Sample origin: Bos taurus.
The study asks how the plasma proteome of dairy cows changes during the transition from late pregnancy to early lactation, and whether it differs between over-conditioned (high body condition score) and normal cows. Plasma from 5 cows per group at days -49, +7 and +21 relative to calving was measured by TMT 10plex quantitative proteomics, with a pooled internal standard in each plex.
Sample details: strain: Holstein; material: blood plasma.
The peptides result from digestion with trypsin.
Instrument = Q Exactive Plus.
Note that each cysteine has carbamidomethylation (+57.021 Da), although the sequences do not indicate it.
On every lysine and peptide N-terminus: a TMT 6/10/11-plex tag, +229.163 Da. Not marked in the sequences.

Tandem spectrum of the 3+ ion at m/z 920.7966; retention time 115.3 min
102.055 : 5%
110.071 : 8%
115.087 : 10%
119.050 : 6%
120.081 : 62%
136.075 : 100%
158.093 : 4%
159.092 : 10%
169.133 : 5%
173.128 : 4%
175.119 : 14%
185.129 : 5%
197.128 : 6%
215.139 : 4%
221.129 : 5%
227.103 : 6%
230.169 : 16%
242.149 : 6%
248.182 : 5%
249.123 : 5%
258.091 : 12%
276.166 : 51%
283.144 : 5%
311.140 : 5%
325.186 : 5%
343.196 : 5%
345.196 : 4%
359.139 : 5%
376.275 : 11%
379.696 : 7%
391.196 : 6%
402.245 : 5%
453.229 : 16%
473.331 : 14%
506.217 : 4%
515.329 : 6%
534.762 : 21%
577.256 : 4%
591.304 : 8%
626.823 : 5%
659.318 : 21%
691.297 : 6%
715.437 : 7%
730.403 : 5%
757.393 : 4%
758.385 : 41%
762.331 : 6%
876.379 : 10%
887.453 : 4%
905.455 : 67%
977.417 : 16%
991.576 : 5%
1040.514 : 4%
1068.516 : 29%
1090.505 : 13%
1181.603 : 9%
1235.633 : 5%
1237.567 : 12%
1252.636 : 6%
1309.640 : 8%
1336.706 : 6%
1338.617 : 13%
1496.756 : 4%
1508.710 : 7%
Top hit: DNAEVFYLAGLTFLTNANADDTR
Confidence in the match: 0.99
Modifications: only the fixed ones | Formula: C119[13C]4H187N30[15N]O41 | Precursor mass error: +2.7 ppm | Intensity explained: 74% | Backbone bonds with an ion: 20 of 22 | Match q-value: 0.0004
Labelled peaks:
102.055 : 5% [imm(E)]
110.071 : 8% [?]
115.087 : 10% [?]
119.050 : 6% [?]
120.081 : 62% [imm(F)]
136.075 : 100% [imm(Y)]
158.093 : 4% [y1-NH3]
159.092 : 10% [?]
169.133 : 5% [?]
173.128 : 4% [?]
175.119 : 14% [y1]
185.129 : 5% [int. LA]
197.128 : 6% [int. LT-H2O]
215.139 : 4% [int. LT]
221.129 : 5% [int. TF-CO]
227.103 : 6% [?]
230.169 : 16% [whole tag]
242.149 : 6% [int. LAG]
248.182 : 5% [?]
249.123 : 5% [int. TF]
258.091 : 12% [?]
276.166 : 51% [y2]
283.144 : 5% [int. FY-CO]
311.140 : 5% [int. FY]
325.186 : 5% [?]
343.196 : 5% [int. AGLT]
345.196 : 4% [b1]
359.139 : 5% [?]
376.275 : 11% [?]
379.696 : 7% [?]
391.196 : 6% [y3]
402.245 : 5% [?]
453.229 : 16% [?]
473.331 : 14% [?]
506.217 : 4% [y4]
515.329 : 6% [?]
534.762 : 21% [?]
577.256 : 4% [y5]
591.304 : 8% [?]
626.823 : 5% [?]
659.318 : 21% [b4]
691.297 : 6% [y6]
715.437 : 7% [?]
730.403 : 5% [?]
757.393 : 4% [?]
758.385 : 41% [b5]
762.331 : 6% [y7]
876.379 : 10% [y8]
887.453 : 4% [b6-H2O]
905.455 : 67% [b6]
977.417 : 16% [y9]
991.576 : 5% [?]
1040.514 : 4% [a7]
1068.516 : 29% [b7]
1090.505 : 13% [y10]
1181.603 : 9% [b8]
1235.633 : 5% [?]
1237.567 : 12% [y11]
1252.636 : 6% [b9]
1309.640 : 8% [b10]
1336.706 : 6% [?]
1338.617 : 13% [y12]
1496.756 : 4% [?]
1508.710 : 7% [y14]